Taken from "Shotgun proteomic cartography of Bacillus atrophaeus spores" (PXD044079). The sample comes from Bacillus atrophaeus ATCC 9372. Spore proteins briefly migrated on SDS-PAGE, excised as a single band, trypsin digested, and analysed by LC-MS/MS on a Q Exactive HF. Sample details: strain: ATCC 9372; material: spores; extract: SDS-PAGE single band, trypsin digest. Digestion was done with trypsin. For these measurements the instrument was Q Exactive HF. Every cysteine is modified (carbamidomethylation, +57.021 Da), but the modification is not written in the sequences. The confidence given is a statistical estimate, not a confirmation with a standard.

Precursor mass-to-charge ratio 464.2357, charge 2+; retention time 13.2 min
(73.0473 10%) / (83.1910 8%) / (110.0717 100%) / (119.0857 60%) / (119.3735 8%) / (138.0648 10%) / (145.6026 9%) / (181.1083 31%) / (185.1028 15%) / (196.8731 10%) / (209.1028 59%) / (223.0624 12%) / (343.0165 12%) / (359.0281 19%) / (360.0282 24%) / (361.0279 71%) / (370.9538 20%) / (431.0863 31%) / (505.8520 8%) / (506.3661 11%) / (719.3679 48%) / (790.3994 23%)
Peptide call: HAGESLSAR - 90%
Modified residues: none | Formula: C37H62N14O14 | Theoretical neutral mass: 926.4570 Da | Precursor mass error: -0.2 ppm | Explained intensity: 44% | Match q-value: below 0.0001 | Source protein: ATP-dependent protease subunit HslV (hslV, A0ABM5LWG7) | Protein's organism: Bacillus atrophaeus | Observed mass: 926.457 Da
Ions assigned:
H immonium	110.0717
a2	181.1083
b2	209.1028
y7	719.3679
y8	790.3994